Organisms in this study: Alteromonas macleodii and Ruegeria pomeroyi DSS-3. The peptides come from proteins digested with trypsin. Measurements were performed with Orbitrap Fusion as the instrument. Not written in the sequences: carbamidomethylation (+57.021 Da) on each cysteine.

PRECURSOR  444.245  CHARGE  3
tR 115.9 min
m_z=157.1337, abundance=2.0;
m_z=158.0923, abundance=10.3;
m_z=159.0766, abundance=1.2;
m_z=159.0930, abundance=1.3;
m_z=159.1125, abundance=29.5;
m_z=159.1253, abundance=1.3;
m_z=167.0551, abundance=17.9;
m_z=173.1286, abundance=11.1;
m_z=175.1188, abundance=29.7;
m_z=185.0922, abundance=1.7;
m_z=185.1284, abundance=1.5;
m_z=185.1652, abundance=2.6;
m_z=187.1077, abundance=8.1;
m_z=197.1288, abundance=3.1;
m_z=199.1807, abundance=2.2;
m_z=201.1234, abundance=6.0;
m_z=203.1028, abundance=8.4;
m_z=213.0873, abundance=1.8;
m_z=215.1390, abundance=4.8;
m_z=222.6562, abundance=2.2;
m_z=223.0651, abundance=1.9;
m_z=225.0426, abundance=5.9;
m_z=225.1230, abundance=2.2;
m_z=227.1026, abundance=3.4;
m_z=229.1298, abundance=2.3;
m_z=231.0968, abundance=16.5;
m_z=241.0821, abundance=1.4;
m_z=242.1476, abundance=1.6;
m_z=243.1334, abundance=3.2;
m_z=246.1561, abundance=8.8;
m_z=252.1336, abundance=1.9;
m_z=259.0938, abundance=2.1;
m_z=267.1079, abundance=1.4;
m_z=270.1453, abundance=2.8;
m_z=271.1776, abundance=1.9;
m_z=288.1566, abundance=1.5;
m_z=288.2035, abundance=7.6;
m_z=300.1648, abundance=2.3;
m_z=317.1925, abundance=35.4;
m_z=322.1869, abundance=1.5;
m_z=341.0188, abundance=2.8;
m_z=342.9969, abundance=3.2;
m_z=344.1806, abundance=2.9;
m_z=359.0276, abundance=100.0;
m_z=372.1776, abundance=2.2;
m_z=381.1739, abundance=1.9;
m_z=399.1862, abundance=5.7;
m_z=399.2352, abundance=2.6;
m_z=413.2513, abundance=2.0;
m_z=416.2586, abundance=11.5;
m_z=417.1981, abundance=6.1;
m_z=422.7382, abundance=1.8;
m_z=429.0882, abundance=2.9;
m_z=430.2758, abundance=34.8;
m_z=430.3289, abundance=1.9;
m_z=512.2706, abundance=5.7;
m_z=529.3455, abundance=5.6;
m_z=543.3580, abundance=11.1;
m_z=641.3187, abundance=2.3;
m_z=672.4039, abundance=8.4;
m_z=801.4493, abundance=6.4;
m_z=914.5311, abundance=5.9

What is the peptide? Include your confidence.
SVTELEELLAAR (secure)

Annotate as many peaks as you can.
  157.13 LA-CO internal
  158.09 y1-NH3
  159.11 a2
  173.13 VT-CO internal
  175.12 y1
  185.13 LA internal
  187.11 b2
  201.12 VT internal
  203.10 TE-CO internal
  213.09 TE-H2O internal
  215.14 EL-CO internal
  225.12 EL-H2O internal
  229.13 y2-NH3
  231.10 TE internal
  241.08 EE-H2O internal
  243.13 EL internal
  246.16 y2
  259.09 EE internal
  270.15 b3-H2O
  288.16 b3
  300.16 y3-NH3
  317.19 y3
  344.18 TEL internal
  372.18 ELE internal
  399.19 b4-H2O
  413.25 y4-NH3
  417.20 b4
  430.28 y4
  512.27 b5-H2O
  543.36 y5
  641.32 b6-H2O
  672.40 y6
  801.45 y7
  914.53 y8

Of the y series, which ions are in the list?
y1, y2, y3, y4, y5, y6, y7 and y8.